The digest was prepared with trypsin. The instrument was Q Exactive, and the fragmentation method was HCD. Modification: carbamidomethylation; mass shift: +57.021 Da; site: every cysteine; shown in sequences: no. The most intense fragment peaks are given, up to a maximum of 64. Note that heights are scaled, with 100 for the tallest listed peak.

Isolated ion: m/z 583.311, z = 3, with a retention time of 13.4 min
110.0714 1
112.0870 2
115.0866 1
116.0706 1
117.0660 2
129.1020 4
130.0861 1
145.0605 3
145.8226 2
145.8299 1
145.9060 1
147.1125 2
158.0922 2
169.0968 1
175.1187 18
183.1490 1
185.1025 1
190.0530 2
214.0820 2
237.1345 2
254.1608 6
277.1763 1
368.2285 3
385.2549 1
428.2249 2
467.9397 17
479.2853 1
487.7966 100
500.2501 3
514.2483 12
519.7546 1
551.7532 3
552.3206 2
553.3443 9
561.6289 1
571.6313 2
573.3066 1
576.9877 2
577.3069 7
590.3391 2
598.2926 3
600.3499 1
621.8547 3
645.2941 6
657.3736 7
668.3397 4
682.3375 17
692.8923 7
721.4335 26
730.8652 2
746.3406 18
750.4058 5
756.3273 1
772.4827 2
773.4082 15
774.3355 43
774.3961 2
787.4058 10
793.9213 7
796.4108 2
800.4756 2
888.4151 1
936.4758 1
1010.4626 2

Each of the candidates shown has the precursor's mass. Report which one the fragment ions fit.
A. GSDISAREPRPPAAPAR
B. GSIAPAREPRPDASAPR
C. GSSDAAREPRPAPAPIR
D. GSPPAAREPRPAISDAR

GSSDAAREPRPAPAPIR, labeled C. The matched b and y ions number 3 for A, 3 for B, 15 for C and 3 for D.

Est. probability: 99%
Peak identities: 175.1187 y1, 385.2549 y3, 553.3443 y5, 277.1763 y5++, 721.4335 y7, 487.7966 y9++, 552.3206 y10++, 145.0605 b2, 645.2941 b7, 774.3355 b8, 514.2483 b10++, 598.2926 b12++, 682.3375 b14++, 730.8652 b15++, 787.4058 b16++, 158.0922 y1-NH3, 368.2285 y3-NH3, 479.2853 y9-NH3++, 621.8547 y11-NH3++, 657.3736 y12-NH3++, 692.8923 y13-NH3++, 750.4058 y14-NH3++, 793.9213 y15-NH3++, 214.0820 b3-H2O, 756.3273 b8-H2O, 1010.4626 b10-NH3, 117.0660 a2, 746.3406 a8, 577.3069 p-H2O+++, 169.0968 int. PA, 254.1608 int. PR, 428.2249 int. AARE, 590.3391 int. PRPAPA, 112.0870 immonium R-NH3